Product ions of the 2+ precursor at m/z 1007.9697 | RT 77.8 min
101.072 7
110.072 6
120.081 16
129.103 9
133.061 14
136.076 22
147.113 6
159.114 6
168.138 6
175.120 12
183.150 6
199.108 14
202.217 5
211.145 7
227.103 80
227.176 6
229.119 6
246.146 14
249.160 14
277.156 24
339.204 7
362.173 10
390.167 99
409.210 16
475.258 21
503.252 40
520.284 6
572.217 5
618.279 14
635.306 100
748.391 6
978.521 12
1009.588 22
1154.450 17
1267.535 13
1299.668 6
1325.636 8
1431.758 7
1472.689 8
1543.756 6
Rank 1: VFIM[Oxidation]DNC[Carbamidomethyl]EELIPEYLN, highly likely, 90%
Modifications: oxidation on M4 and carbamidomethylation on C7
Formula: C89H135N19O30S2
Precursor error: +9.2 ppm
Intensity explained: 54%
Bonds covered: 6 of 15
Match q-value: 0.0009
Residues whose order the peaks leave open: V1-E9, P12-E13
Annotated peaks:
120.081 F immonium
133.061 y1
136.076 Y immonium
229.119 y2-NH3
246.146 y2
390.167 PEY internal
409.210 y3
503.252 IPEY internal
618.279 y5-NH3
635.306 y5
748.391 y6
1154.450 b9
1267.535 b10

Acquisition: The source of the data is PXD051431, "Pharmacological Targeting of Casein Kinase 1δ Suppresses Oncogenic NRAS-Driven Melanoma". Sample source (organism): Homo sapiens. The study asks how oncogenic NRAS Q61 mutants are stabilised in melanoma and identifies CK1δ and the deubiquitinase USP46 as regulators. Tandem affinity purification coupled to mass spectrometry was used to find interactors of FLAG-S-tagged NRAS Q61R and USP46, compared with an empty vector control, in melanoma cells. Conditions of this sample: strain: SK-MEL-103; material: cells; treatment: bait: FLAG-S-NRAS Q61R; extract: tandem affinity purification (anti-FLAG then S-protein). The protease used was trypsin. The mass spectrometer used was Q Exactive, with HCD as the fragmentation method.